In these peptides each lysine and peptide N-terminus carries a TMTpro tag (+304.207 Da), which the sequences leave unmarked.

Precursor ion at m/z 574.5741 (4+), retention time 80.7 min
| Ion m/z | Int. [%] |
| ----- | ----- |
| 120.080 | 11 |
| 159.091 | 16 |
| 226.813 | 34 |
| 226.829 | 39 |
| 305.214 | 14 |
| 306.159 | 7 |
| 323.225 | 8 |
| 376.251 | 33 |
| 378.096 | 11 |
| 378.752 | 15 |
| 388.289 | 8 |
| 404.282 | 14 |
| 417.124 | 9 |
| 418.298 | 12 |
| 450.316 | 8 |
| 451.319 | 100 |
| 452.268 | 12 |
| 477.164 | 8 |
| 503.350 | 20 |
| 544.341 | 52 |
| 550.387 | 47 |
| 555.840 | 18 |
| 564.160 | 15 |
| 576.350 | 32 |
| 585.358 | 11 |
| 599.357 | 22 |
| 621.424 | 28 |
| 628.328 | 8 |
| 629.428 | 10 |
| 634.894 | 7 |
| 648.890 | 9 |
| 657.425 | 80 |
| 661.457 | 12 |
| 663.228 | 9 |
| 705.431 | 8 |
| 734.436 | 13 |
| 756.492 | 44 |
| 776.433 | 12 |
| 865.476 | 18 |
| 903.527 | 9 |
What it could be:
- APAIVM[Oxidation]DDADLELAVK [99%]
PTMs: oxidation on M6
Precursor mass error: -0.7 ppm
Share of listed intensity explained: 53%
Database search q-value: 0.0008
Observed mass: 2294.267 Da
Order taken from the database: P2-A3, D7-L13
Fragment assignments: intact tag (305.214); b1 (376.251); int M[Oxidation]DD (378.096); int DDAD (417.124); y1 (451.319); int VM[Oxidation]DD (477.164); b3 (544.341); y2 (550.387); y3 (621.424); a4 (629.428); b4 (657.425); b5 (756.492); b6 (903.527)

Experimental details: Proteins were cut into peptides with trypsin. Instrument used: Orbitrap Fusion Lumos.